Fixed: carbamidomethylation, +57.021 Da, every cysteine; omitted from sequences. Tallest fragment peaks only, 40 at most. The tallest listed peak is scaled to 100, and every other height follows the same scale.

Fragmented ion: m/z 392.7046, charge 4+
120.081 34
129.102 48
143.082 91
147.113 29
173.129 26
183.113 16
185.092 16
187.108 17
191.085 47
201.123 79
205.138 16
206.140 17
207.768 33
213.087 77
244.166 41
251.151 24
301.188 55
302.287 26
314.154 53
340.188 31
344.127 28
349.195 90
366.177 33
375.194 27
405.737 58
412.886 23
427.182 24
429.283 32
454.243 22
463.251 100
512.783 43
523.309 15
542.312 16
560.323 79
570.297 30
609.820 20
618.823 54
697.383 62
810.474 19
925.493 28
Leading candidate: ISMPDVDLHMKGPK
Chance of being right: 0.99
Modified residues: none
Molecular formula: C68H114N18O20S2
Calculated mass: 1566.7898 Da
Interpreted peaks:
mz,ion
147.113,y1
244.166,y2
301.188,y3
429.283,y4
560.323,y5
697.383,y6
349.195,y6++
810.474,y7
405.737,y7++
925.493,y8
463.251,y8++
512.783,y9++
570.297,y10++
618.823,y11++
412.886,y11+++
201.123,b2
129.102,y1-H2O
454.243,y8-H2O++
609.820,y11-H2O++
183.113,b2-H2O
314.154,b3-H2O
173.129,a2
185.092,int(PD-CO)
213.087,int(PD)
251.151,int(LH)
344.127,int(MPD)
366.177,int(DLH)
427.182,int(PDVD)

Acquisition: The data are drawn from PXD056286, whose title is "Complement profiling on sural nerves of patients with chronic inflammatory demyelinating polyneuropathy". Organism of origin: Homo sapiens. Proteins were subjected to digestion with trypsin. Mass spectrometer: Q Exactive HF. Fragmentation method: HCD.